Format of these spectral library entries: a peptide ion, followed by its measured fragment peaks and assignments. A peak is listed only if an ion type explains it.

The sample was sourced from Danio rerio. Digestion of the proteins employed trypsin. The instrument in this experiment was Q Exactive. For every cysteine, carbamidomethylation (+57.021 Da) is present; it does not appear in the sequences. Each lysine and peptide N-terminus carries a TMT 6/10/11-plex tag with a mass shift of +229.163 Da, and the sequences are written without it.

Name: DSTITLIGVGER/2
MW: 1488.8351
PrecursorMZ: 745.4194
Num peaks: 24
102.055 6 E immonium
158.093 16 y1-NH3
175.119 59 y1
230.170 100 intact tag
344.157 12 y3-NH3
345.198 37 b1
404.235 10 a2
432.229 15 b2
443.225 9 y4-NH3
505.283 14 a3
515.267 9 b3-H2O
517.274 14 y5
533.277 30 b3
618.367 9 a4
646.362 28 b4
729.399 27 b5-H2O
747.409 41 b5
842.484 14 b6-H2O
844.487 16 y8
860.492 34 b6
973.578 13 b7
1030.596 13 b8
1058.620 11 y10
1145.655 47 y11
Estimated probability: 99%

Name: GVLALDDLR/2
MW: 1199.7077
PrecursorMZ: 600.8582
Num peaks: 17
158.092 13 y1-NH3
175.119 49 y1
230.170 68 intact tag
259.197 5 a1
271.176 10 y2-NH3
287.192 22 b1
288.203 100 y2
358.265 17 a2
386.260 36 b2
403.230 16 y3
471.351 5 a3
499.344 30 b3
542.388 5 a4
570.381 29 b4
683.467 5 b5
798.495 11 b6
913.518 24 b7
Estimated probability: 99%

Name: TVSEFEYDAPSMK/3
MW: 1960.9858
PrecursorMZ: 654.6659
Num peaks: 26
102.056 22 E immonium
120.081 68 F immonium
136.076 85 Y immonium
157.097 11 int. PS-CO
185.092 7 int. PS
230.170 85 intact tag
249.124 7 int. EF-CO
277.119 7 int. EF
279.098 16 int. YD
303.223 13 a1
331.218 34 b1
346.205 18 y4^2+
376.276 48 y1
430.287 20 b2
507.317 42 y2
517.319 28 b3
594.349 71 y3
618.368 31 a4
628.352 15 b4-H2O
646.361 100 b4
691.401 56 y4
765.434 19 a5
793.428 52 b5
894.477 7 a6
922.472 47 b6
1200.560 14 b8
Estimated probability: 99%

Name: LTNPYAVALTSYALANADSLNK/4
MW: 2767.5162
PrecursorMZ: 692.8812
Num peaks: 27
136.076 16 Y immonium
157.134 4 int. AL-CO
185.129 6 int. AL
186.088 5 int. AN
230.171 28 intact tag
304.130 4 int. SYA-H2O
322.140 6 int. SYA
343.254 5 b1
376.276 28 y1
444.303 6 b2
473.294 4 y2-NH3
490.319 35 y2
558.345 100 b3
603.403 11 y3
655.399 4 b4
690.436 17 y4
790.467 5 a5
805.461 14 y5
818.461 13 b5
861.507 5 a6
876.497 5 y6
889.499 38 b6
973.521 4 y7-NH3
988.568 10 b7
990.541 9 y7
1059.603 8 b8
1061.583 9 y8
Estimated probability: 99%

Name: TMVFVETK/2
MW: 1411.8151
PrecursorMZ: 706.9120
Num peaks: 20
120.081 5 F immonium
219.150 6 int. VF-CO
230.170 100 intact tag
247.144 5 int. VF
303.223 18 a1
331.218 37 b1
376.276 29 y1
434.264 15 a2
444.249 4 b2-H2O
462.258 51 b2
477.324 30 y2
533.333 19 a3
561.327 47 b3
606.366 24 y3
779.465 3 a5
807.464 14 b5
852.501 22 y5
936.505 18 b6
951.573 5 y6
1082.609 7 y7
Estimated probability: 99%